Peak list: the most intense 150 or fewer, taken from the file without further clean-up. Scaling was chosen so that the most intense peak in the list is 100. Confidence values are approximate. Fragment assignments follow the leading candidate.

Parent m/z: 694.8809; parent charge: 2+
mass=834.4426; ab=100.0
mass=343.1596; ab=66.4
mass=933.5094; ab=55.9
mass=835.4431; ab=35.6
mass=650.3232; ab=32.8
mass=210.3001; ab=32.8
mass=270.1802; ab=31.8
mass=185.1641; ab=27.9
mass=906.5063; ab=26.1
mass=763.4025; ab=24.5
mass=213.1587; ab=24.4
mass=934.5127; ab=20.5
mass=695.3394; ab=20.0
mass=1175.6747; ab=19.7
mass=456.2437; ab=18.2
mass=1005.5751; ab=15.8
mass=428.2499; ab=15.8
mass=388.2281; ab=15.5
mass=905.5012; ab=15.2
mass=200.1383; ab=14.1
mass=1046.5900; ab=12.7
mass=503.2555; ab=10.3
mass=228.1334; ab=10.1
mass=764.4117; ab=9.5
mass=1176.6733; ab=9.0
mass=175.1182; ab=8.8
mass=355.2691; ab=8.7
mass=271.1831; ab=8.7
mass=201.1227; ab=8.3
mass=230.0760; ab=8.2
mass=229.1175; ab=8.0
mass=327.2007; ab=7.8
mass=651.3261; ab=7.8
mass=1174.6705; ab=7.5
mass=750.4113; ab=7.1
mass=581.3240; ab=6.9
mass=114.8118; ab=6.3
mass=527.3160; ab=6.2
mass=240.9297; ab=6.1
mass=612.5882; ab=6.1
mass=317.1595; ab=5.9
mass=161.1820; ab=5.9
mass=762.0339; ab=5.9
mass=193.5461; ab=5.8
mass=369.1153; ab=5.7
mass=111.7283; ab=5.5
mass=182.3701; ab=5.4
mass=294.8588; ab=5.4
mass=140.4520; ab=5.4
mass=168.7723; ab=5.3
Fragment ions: none made
Best hit: unassigned
Precursor neutral mass: 1387.747 Da

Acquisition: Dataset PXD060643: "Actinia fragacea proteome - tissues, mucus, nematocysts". This sample is of Actinia fragacea origin. Protease for the digest: trypsin. The data come from Q Exactive HF.